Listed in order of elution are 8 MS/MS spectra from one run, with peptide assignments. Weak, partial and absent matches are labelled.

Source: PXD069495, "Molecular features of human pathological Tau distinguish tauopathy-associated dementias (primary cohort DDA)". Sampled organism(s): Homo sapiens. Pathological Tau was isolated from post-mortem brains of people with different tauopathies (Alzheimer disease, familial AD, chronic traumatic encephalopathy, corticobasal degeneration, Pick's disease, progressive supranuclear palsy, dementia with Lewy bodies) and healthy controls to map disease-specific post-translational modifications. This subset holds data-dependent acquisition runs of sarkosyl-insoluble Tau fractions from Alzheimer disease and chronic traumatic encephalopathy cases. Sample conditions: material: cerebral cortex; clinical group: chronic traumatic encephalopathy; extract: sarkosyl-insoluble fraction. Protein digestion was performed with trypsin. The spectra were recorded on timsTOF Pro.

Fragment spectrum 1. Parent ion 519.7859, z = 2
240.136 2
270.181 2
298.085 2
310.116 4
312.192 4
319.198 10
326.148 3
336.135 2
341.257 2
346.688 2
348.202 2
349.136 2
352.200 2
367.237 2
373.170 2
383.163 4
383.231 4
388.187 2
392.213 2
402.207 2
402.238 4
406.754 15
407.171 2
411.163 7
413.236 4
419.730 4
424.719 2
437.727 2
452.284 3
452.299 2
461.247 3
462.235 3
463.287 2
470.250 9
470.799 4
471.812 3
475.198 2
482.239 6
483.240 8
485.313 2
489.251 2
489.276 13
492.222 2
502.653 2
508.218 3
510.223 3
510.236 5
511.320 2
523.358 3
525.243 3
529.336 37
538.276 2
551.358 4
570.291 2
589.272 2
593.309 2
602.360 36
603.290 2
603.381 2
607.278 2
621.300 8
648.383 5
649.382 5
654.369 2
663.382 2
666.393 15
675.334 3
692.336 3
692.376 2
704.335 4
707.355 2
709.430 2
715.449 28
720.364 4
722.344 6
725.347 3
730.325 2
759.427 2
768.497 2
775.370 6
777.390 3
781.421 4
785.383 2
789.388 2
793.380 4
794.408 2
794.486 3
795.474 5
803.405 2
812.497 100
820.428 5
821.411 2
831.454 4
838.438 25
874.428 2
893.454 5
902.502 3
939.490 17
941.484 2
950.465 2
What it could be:
1. VTGDHPITAK, probability 0.99
Peak annotations: 240.14 -> b3-H2O, 310.12 -> internal-GDH, 312.19 -> internal-PIT, 319.20 -> y3, 348.20 -> internal-HPI, 373.17 -> b4, 383.23 -> internal-PITA, 402.21 -> b8-H2O²⁺, 411.16 -> internal-TGDH, 419.73 -> y8²⁺, 437.73 -> b9-H2O²⁺, 461.25 -> y9-H2O²⁺, 470.25 -> y9²⁺, 482.24 -> a5, 492.22 -> b5-H2O, 510.24 -> b5, 511.32 -> y5-H2O, 529.34 -> y5, 589.27 -> b6-H2O, 607.28 -> b6, 648.38 -> y6-H2O, 666.39 -> y6, 692.38 -> a7, 720.36 -> b7, 781.42 -> y7, 803.41 -> b8-H2O, 820.43 -> y8-H2O, 821.41 -> b8, 838.44 -> y8, 874.43 -> b9-H2O, 939.49 -> y9

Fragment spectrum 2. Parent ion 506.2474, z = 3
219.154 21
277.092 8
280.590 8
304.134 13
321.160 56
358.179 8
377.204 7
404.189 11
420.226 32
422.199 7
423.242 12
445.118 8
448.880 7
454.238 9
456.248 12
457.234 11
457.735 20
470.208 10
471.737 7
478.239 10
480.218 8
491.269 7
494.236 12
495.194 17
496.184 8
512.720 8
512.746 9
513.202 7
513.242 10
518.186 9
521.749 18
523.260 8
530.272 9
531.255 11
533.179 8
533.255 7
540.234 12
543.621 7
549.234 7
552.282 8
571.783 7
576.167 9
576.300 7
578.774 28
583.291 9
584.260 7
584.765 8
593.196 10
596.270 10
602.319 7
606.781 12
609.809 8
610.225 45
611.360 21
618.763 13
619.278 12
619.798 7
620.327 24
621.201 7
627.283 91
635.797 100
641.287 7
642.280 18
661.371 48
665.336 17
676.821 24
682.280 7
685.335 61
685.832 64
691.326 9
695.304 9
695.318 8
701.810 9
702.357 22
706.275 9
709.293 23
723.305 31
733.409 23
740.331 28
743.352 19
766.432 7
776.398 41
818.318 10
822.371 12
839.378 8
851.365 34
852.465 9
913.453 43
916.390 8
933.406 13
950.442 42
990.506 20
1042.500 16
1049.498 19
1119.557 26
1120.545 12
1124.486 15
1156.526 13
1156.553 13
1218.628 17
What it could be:
1. FVNNEHDLQVC[Propionamide]K, probability 0.99
Peak annotations: 304.13 -> y2-NH3, 321.16 -> y2, 420.23 -> y3, 456.25 -> internal-DLQV, 457.23 -> y7²⁺, 494.24 -> internal-HDLQ, 495.19 -> internal-NNEH, 512.75 -> y8-H2O²⁺, 513.24 -> y8-NH3²⁺, 521.75 -> y8²⁺, 531.26 -> y4-NH3, 578.77 -> y9²⁺, 627.28 -> y10-NH3²⁺, 635.80 -> y10²⁺, 661.37 -> y5, 676.82 -> y11-NH3²⁺, 685.34 -> y11²⁺, 685.83 -> y11²⁺ 13C, 776.40 -> y6, 913.45 -> y7, 1042.50 -> y8, 1156.55 -> y9

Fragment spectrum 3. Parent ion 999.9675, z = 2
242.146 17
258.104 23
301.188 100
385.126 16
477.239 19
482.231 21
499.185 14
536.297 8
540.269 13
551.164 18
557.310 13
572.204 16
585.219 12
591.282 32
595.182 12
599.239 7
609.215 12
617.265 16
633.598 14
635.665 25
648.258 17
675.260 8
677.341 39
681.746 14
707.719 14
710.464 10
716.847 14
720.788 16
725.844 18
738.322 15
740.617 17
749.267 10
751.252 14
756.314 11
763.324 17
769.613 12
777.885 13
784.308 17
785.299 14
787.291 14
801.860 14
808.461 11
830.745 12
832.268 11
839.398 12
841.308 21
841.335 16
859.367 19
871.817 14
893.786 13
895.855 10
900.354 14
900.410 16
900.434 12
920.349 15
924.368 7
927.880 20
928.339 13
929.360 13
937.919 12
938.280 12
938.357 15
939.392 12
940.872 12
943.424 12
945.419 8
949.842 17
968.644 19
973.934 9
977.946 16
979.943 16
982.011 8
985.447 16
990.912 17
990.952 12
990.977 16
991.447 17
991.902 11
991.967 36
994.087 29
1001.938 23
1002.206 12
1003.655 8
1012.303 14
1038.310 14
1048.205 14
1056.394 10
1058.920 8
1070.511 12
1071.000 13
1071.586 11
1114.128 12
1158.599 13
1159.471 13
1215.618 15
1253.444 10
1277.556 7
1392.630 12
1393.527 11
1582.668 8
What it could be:
1. ISEDSN[Deamidated]HGSAPLSLSSDPGK, probability 0.40
2. anything else, probability 0.60
Peak annotations: 301.19 -> y3, 536.30 -> y11²⁺, 725.84 -> y15-NH3²⁺, 756.31 -> a7, 777.89 -> y16²⁺, 784.31 -> b7, 841.34 -> b8, 943.42 -> y19²⁺, 990.95 -> precursor-H2O²⁺, 991.45 -> precursor-NH3²⁺, 1071.59 -> y11, 1158.60 -> y12, 1215.62 -> y13, 1392.63 -> b14-NH3

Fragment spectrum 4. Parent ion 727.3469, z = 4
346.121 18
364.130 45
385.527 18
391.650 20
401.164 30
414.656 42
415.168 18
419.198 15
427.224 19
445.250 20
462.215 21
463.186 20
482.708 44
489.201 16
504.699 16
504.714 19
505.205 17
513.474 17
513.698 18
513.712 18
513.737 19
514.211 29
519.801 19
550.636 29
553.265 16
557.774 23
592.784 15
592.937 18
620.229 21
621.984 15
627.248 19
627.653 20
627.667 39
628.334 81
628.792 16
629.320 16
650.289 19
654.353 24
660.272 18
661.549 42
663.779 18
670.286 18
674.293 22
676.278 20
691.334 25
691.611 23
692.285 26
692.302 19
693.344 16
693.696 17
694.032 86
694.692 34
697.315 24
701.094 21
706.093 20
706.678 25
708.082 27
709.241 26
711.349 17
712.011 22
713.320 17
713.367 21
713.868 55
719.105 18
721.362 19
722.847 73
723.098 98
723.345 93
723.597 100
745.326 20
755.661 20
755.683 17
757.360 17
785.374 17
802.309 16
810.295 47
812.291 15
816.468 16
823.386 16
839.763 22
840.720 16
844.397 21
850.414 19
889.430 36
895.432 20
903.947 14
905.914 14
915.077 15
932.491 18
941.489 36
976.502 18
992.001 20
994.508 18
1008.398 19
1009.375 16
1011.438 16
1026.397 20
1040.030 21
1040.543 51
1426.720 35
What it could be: no reliable match

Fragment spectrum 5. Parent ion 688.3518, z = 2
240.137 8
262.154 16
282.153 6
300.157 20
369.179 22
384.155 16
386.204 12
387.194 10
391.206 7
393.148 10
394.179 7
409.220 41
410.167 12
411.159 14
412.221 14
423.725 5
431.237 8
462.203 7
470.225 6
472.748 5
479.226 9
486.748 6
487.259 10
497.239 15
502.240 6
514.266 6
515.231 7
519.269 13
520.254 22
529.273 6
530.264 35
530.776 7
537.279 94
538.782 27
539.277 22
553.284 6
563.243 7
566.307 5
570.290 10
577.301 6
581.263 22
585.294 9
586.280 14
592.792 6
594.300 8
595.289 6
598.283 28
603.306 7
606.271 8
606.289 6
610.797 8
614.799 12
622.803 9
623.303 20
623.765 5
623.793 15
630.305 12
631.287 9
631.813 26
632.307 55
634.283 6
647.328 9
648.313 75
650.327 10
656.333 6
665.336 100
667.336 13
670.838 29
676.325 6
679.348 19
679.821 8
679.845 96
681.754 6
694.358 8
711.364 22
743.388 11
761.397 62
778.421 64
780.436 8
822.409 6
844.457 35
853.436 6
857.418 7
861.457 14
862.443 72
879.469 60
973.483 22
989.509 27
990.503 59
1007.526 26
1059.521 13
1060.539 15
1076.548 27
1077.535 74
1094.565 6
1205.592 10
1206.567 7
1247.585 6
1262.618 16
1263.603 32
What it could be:
1. LGES[Dehydrated]QTLQQFSR, probability 0.90
Peak annotations: 262.15 -> y2, 300.16 -> b3, 369.18 -> b4, 384.16 -> internal-GES[Dehydrated]Q, 391.21 -> y3-H2O, 409.22 -> y3, 412.22 -> internal-S[Dehydrated]QTL, 431.24 -> y7-H2O²⁺, 479.23 -> b5-H2O, 497.24 -> b5, 519.27 -> y4-H2O, 520.25 -> y4-NH3, 530.26 -> y9-NH3²⁺, 537.28 -> y4, 538.78 -> y9²⁺, 570.29 -> a6, 581.26 -> b6-NH3, 594.30 -> y10-H2O²⁺, 598.28 -> b6, 603.31 -> y10²⁺, 622.80 -> y11-H2O²⁺, 623.30 -> y11-NH3²⁺, 631.81 -> y11²⁺, 647.33 -> y5-H2O, 648.31 -> y5-NH3, 665.34 -> y5, 679.35 -> precursor-H2O²⁺, 679.85 -> precursor-NH3²⁺, 711.36 -> b7, 761.40 -> y6-NH3, 778.42 -> y6, 822.41 -> b8-NH3, 861.46 -> y7-H2O, 862.44 -> y7-NH3, 879.47 -> y7, 989.51 -> y8-H2O, 990.50 -> y8-NH3, 1007.53 -> y8, 1059.52 -> y9-NH3, 1076.55 -> y9, 1205.59 -> y10, 1262.62 -> y11

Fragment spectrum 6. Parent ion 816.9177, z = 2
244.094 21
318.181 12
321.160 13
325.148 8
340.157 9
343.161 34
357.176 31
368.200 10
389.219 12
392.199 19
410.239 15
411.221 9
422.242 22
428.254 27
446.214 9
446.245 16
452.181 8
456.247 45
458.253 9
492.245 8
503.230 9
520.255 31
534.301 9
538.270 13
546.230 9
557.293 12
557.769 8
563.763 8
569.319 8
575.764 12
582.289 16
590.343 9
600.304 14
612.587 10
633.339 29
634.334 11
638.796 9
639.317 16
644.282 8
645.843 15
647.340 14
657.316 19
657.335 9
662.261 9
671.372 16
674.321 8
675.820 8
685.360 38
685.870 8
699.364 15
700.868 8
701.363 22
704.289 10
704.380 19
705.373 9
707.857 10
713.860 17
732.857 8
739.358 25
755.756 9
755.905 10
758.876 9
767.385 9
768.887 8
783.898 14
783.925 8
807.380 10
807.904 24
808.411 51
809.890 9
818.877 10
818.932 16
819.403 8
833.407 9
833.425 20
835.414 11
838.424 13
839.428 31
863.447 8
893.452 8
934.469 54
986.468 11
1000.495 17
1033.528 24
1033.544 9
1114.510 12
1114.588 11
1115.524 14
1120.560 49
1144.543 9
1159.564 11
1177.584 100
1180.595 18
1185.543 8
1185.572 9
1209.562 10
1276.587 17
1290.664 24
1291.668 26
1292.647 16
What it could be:
1. VN[Deamidated]QIGSVTEAIQAC[Propionamide]K, probability 0.90
2. VNQ[Deamidated]IGSVTEAIQAC[Propionamide]K, probability 0.10
Positional isomers that this scan does not fully resolve.
Peak annotations for the first candidate: 244.09 -> internal-N[Deamidated]Q, 321.16 -> y2, 325.15 -> b3-H2O, 343.16 -> b3, 357.18 -> internal-N[Deamidated]QI, 392.20 -> y3, 428.25 -> a4, 456.25 -> b4, 503.23 -> y4-NH3, 520.26 -> y4, 582.29 -> b6-H2O, 600.30 -> b6, 633.34 -> y5, 645.84 -> y12²⁺, 671.37 -> a7, 699.36 -> b7, 700.87 -> y13-H2O²⁺, 701.36 -> y13-NH3²⁺, 704.38 -> y6, 758.88 -> y14-NH3²⁺, 767.39 -> y14²⁺, 807.90 -> precursor-H2O²⁺, 808.41 -> precursor-NH3²⁺, 833.43 -> y7, 934.47 -> y8, 1000.50 -> b10, 1033.53 -> y9, 1120.56 -> y10, 1159.56 -> y11-H2O, 1177.58 -> y11, 1290.66 -> y12, 1291.67 -> y12 13C

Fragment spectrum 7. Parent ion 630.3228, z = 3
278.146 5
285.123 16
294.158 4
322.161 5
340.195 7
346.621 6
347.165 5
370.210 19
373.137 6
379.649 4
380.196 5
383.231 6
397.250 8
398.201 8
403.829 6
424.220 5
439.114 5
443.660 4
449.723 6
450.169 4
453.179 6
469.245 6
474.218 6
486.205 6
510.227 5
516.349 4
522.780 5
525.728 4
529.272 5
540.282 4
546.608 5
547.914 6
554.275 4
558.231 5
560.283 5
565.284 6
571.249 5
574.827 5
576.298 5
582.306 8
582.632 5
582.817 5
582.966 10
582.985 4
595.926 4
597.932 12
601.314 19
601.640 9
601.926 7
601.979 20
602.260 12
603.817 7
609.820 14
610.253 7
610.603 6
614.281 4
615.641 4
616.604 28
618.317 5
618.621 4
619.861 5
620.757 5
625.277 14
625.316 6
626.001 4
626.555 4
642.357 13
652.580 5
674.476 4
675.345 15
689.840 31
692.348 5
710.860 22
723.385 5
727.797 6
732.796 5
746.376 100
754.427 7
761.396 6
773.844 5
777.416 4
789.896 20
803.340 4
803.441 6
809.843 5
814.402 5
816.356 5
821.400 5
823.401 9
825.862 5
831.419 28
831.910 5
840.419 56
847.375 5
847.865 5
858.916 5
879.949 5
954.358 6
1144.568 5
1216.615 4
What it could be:
1. SGT[Dehydrated]GIAAMSVMRPEQIMK, probability 0.20
2. S[Dehydrated]GTGIAAMSVMRPEQIMK, probability 0.15
3. anything else, probability 0.65
Positional isomers that this scan does not fully resolve.
Peak annotations for the first candidate: 285.12 -> b4, 370.21 -> a5, 380.20 -> b5-H2O, 398.20 -> b5, 469.25 -> b6, 540.28 -> b7, 582.31 -> y16³⁺, 601.31 -> y10-NH3²⁺, 609.82 -> y10²⁺, 675.35 -> y11²⁺, 710.86 -> y12²⁺, 746.38 -> y13²⁺, 831.42 -> y15²⁺, 1144.57 -> b12

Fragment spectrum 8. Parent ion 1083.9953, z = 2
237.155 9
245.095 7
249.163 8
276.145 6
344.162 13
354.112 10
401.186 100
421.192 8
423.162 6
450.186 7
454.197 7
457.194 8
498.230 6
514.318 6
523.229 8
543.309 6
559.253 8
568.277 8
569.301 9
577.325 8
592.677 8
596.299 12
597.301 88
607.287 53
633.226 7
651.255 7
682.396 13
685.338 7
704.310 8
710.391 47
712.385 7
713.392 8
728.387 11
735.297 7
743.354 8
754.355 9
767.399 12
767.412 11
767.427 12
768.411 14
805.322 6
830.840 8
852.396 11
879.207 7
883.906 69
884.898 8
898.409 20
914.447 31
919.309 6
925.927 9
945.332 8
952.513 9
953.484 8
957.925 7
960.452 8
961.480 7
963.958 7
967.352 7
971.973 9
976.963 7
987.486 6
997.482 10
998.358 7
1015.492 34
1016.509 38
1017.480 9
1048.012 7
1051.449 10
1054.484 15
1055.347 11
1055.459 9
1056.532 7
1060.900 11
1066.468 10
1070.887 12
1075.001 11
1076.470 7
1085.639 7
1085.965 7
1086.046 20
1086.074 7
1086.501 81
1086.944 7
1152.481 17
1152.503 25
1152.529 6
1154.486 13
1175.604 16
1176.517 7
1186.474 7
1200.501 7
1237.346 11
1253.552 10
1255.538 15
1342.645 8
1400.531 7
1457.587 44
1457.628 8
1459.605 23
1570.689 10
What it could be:
1. [Formyl]-LQMPVLGM[Oxidation]TPADDFC[Propionamide]QGTK, probability 0.90
Peak annotations: 401.19 -> b3, 498.23 -> b4, 597.30 -> b5, 607.29 -> y5, 682.40 -> a6, 710.39 -> b6, 754.36 -> y6, 767.41 -> b7, 883.91 -> y16²⁺, 914.45 -> b8, 997.48 -> b9-H2O, 1015.49 -> b9, 1055.46 -> y9, 1075.00 -> precursor-H2O²⁺, 1152.50 -> y10, 1253.55 -> y11, 1457.59 -> y13, 1570.69 -> y14